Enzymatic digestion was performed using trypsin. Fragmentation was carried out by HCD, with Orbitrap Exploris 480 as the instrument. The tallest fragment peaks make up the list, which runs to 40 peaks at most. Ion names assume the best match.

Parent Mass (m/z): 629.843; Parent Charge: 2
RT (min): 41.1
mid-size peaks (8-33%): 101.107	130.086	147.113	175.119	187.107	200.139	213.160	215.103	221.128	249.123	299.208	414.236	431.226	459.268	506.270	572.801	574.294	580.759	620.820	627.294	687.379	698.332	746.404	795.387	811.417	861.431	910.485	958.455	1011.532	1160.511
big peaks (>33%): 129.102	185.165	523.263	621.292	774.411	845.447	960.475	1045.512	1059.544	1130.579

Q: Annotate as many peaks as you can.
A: 175.119 -> y1, 459.268 -> y4, 574.294 -> y5, 687.379 -> y6, 774.411 -> y7, 845.447 -> y8, 960.475 -> y9, 1059.544 -> y10, 1130.579 -> y11, 200.139 -> b2, 299.208 -> b3, 414.236 -> b4, 101.107 -> a1

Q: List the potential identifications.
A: KAVDASLDANVR [near certain]
Likely also present: TFTVIAHNNSR/2 at m/z 630.33, with 249.123 -> b2, 627.294 -> y5, 698.332 -> y6, 811.417 -> y7, 910.485 -> y8, 1011.532 -> y9